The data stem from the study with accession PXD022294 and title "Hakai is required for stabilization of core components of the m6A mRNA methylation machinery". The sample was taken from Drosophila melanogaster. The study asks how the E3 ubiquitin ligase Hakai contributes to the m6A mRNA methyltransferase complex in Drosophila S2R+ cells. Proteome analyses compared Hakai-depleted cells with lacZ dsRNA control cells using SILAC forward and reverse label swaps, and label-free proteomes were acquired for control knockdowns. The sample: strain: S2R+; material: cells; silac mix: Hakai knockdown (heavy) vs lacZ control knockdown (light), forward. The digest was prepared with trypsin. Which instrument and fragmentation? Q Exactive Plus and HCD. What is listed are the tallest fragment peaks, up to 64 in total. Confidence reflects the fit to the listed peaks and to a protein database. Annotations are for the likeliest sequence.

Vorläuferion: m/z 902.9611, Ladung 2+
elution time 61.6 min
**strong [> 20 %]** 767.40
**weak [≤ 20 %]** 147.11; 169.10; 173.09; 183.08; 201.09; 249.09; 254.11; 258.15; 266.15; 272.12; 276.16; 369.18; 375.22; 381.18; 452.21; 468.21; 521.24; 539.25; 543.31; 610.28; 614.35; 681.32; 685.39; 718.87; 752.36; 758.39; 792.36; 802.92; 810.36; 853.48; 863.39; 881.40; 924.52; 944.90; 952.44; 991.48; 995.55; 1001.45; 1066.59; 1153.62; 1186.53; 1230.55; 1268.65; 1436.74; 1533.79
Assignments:
- y1, 147.11
- y2, 276.16
- y3, 375.22
- y5, 543.31
- y6, 614.35
- y7, 685.39
- y9, 853.48
- y10, 924.52
- y11, 995.55
- y12, 1066.59
- y13, 1153.62
- y14, 1268.65
- y16, 1436.74
- y16++, 718.87
- y17, 1533.79
- y17++, 767.40
- y18++, 802.92
- b2, 201.09
- b3, 272.12
- b4, 369.18
- b9, 810.36
- b10, 881.40
- b11, 952.44
- y2-H2O, 258.15
- y17-H2O++, 758.39
- b2-H2O, 183.08
- b3-H2O, 254.11
- b9-H2O, 792.36
- b10-H2O, 863.39
- a2, 173.09
- int(AP), 169.10
- int(APP), 266.15
- int(PPAD), 381.18
- int(PPADS), 468.21
- int(PPADSA), 539.25
Plausible peptides:
1) [+42.0106]-SAAPPADSAAAPAAAPAVEK - 80%
Neutral mass: 1803.908 Da